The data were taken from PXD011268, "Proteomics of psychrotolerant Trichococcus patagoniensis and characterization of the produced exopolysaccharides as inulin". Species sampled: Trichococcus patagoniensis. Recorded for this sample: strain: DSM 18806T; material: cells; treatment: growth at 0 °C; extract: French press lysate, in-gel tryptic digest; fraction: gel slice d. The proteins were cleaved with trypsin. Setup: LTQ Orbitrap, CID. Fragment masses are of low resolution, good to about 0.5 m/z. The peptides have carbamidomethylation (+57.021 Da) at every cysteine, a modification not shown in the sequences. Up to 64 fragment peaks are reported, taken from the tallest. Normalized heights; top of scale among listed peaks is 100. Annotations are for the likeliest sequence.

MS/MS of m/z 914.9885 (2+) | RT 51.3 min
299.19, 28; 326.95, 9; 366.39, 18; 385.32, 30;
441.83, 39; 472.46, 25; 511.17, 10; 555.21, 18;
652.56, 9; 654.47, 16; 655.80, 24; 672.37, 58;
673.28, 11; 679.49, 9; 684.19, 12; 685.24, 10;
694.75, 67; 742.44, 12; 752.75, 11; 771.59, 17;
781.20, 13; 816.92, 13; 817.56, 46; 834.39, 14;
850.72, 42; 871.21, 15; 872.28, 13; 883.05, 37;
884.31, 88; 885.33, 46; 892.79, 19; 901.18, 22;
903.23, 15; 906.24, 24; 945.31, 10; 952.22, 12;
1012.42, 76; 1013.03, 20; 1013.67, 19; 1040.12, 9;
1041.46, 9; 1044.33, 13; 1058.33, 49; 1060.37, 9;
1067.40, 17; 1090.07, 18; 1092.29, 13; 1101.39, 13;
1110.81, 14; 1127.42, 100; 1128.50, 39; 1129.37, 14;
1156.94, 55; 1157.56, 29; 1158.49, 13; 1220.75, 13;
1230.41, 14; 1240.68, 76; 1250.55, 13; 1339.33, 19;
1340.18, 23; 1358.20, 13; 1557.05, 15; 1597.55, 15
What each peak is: 1127.42 is y10 | 884.31 is y8 | 1012.42 is y9 | 1240.68 is y11 | 694.75 is y12^2+ | 672.37 is y6 | 1058.33 is b8 | 885.33 is y8 iso1 | 441.83 is b3 | 1128.50 is y10 iso1 | 385.32 is y3 | 1157.56 is b9 | 299.19 is a2 | 472.46 is y4 | 906.24 is precursor-18^2+ | 771.59 is y7 | 1158.49 is b9 iso1 | 684.19 is b5-18 | 673.28 is y6 iso1 | 945.31 is b7 | 1041.46 is b8-17 | 679.49 is b11^2+ | 326.95 is b2
Ranking: {"M[+31.9898]YDFLDKLVTVSLPR": "90%"}
PTMs: dioxidation on M1
Calculated mass: 1827.9441 Da
Backbone bonds with an ion: 10 of 14
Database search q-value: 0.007
Stretches of unproven order: M1-Y2, T10-V11, L13-R15